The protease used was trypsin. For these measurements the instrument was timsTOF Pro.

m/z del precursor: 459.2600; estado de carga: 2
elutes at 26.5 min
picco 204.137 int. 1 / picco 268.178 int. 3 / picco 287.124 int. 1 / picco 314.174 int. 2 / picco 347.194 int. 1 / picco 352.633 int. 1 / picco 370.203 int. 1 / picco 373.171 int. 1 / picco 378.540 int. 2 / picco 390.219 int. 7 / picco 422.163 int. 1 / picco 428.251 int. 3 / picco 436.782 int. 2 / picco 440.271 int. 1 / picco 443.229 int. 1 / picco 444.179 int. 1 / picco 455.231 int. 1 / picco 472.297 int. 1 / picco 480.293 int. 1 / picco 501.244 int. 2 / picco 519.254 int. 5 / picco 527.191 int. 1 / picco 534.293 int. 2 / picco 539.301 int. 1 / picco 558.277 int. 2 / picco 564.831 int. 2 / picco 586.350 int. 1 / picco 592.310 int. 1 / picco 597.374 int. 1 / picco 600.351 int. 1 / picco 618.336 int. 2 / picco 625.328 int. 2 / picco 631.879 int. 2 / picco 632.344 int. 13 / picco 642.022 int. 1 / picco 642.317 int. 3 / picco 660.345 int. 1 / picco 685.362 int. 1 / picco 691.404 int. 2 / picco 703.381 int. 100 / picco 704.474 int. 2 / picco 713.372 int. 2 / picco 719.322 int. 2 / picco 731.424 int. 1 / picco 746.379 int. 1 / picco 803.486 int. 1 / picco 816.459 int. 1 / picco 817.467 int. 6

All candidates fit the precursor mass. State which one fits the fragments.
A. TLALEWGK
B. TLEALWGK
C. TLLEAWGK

A
Matched b and y ions: 6 for A, 4 for B and 4 for C.

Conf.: 99%
Ion assignments: 204.137 = y2, 390.219 = y3, 519.254 = y4, 632.344 = y5, 703.381 = y6, 816.459 = y7, 501.244 = y4-H2O, 685.362 = y6-H2O, 314.174 = internal ALE